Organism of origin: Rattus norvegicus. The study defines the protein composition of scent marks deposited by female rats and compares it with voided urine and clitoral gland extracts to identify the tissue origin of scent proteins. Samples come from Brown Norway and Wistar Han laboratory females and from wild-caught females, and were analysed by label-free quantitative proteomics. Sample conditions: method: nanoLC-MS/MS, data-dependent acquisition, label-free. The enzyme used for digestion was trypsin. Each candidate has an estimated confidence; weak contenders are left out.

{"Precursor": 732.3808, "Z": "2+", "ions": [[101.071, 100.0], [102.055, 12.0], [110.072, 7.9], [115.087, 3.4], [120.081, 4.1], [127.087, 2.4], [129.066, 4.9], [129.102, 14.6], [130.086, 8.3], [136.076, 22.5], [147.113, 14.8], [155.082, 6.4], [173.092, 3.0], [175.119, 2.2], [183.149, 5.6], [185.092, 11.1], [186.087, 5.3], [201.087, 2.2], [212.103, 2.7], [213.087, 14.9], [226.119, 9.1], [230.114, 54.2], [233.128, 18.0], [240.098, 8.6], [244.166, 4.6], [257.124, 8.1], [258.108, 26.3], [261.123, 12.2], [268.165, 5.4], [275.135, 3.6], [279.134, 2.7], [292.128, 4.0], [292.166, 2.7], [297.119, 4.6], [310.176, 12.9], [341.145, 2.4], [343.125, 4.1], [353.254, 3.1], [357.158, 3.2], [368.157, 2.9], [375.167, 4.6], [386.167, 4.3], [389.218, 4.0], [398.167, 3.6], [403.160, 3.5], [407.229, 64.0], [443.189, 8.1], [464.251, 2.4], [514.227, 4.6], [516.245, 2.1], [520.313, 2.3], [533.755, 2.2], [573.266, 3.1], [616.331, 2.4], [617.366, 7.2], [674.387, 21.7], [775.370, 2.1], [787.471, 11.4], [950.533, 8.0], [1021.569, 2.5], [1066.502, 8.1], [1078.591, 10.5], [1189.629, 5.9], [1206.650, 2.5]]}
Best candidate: [+57.0215]-AEQGAYLGPLPYK [80%]; alternatively AE[+57.0215]QGAYLGPLPYK [10%]
Observed mass: 1462.747 Da
Assignments for the first candidate:
101.071 → a1
102.055 → imm(E)
127.087 → GP-CO internal
129.066 → b1
129.102 → y1-H2O
130.086 → y1-NH3
136.076 → imm(Y)
147.113 → y1
155.082 → GP internal
186.087 → QG internal
230.114 → a2
233.128 → PY-CO internal
240.098 → b2-H2O
257.124 → QGA internal
258.108 → b2
261.123 → PY internal
268.165 → LGP internal
292.128 → GAY internal
292.166 → y2-H2O
310.176 → y2
368.157 → b3-H2O
386.167 → b3
389.218 → y3-H2O
407.229 → y3
443.189 → b4
514.227 → b5
520.313 → y4
617.366 → y5
674.387 → y6
787.471 → y7
950.533 → y8
1021.569 → y9
1078.591 → y10
1189.629 → y11-NH3
1206.650 → y11